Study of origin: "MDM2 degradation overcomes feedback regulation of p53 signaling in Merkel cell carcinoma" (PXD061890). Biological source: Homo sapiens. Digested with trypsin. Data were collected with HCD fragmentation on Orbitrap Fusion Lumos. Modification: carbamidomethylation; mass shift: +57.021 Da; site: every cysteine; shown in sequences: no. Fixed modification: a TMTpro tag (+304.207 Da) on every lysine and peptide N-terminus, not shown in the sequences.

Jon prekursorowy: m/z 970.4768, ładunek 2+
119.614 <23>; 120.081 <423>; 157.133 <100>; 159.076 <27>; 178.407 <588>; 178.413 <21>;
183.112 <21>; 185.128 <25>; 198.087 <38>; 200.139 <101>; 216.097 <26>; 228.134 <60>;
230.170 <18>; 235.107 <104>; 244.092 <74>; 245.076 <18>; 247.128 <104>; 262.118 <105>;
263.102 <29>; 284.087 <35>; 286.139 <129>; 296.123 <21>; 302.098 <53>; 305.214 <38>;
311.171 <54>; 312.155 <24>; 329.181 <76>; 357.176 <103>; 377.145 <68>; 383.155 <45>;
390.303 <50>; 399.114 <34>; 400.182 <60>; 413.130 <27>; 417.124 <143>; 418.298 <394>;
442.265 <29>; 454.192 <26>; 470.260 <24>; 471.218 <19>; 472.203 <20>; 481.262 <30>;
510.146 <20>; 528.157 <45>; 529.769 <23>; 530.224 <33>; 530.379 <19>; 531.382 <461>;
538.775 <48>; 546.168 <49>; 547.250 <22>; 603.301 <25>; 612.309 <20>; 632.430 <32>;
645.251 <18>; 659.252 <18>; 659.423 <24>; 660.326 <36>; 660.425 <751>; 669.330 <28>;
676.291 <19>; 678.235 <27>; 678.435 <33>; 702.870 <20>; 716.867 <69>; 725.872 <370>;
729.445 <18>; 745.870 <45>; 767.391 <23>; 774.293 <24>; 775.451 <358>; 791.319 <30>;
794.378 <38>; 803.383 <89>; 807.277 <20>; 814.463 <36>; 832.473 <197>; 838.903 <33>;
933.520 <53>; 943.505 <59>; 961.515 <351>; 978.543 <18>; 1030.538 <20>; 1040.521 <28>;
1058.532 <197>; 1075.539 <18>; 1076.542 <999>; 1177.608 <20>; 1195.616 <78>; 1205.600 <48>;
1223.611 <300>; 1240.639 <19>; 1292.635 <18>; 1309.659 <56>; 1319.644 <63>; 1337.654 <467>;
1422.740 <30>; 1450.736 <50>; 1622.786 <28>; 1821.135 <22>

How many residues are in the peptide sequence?
It contains 15 residues.

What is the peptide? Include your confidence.
1. LLEDGEDFNLGDALD	99%

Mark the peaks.
1076.54 → b7
660.43 → b3
1337.65 → b9
531.38 → b2
120.08 → immonium F
418.30 → b1
775.45 → b4
961.52 → b6
1223.61 → b8
1058.53 → b7-H2O
832.47 → b5
417.12 → DGED internal
286.14 → LGD internal
262.12 → FN internal
247.13 → y2
235.11 → DF-CO internal
357.18 → LGDA internal
200.14 → NL-CO internal
157.13 → AL-CO internal
1195.62 → a8
244.09 → GDA internal
377.15 → DFN internal
1319.64 → b9-H2O
400.18 → NLGD internal
228.13 → NL internal
943.51 → b6-H2O
1309.66 → a9
302.10 → EDG internal
933.52 → a6
1450.74 → b10
390.30 → a1
1205.60 → b8-H2O
305.21 → tag ion
814.46 → b5-H2O
284.09 → EDG-H2O internal
632.43 → a3
1422.74 → a10
263.10 → DF internal
1622.79 → b12
185.13 → AL internal
603.30 → y6
472.20 → y5-H2O
245.08 → ED internal

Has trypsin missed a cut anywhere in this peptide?
There are none.

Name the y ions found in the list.
y2 and y6.

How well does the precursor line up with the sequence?
Using the theoretical m/z of 970.4764, one obtains an error of +0.4 ppm.